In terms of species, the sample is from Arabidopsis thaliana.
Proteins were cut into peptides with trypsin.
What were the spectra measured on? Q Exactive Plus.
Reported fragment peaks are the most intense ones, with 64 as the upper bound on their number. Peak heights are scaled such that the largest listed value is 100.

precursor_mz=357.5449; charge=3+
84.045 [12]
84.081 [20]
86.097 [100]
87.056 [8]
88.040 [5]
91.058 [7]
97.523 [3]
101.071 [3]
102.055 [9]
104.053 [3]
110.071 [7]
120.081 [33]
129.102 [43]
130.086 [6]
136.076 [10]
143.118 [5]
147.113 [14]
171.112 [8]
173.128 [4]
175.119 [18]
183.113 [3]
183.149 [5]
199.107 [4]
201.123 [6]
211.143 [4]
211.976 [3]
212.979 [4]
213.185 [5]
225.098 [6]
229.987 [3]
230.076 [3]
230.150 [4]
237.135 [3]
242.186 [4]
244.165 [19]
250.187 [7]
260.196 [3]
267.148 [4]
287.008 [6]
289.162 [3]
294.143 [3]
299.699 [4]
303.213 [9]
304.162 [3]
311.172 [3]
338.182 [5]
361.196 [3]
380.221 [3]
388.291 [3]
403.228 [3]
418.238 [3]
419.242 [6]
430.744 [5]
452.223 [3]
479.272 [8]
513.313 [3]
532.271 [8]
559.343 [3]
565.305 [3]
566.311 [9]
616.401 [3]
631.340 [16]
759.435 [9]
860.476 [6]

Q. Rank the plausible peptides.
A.
  IPTKVEVER (0.99)

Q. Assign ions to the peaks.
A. 175.119 = y1, 304.162 = y2, 403.228 = y3, 532.271 = y4, 631.340 = y5, 759.435 = y6, 380.221 = y6(2+), 860.476 = y7, 430.744 = y7(2+), 479.272 = y8(2+), 211.143 = b2, 183.149 = a2, 84.045 = imm(E-H2O), 84.081 = imm(K-NH3), 86.097 = imm(L/I), 102.055 = imm(E)

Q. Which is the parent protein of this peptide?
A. Translation initiation factor eIF2B subunit alpha (At1g72340, A0A1P8AVS2), residues 366 to 374 (shared; other genes: 2).

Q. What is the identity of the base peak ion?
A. The signal at m/z 86.097 is annotated imm(L/I): the immonium ion of leucine or isoleucine.

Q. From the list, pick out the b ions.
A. b2.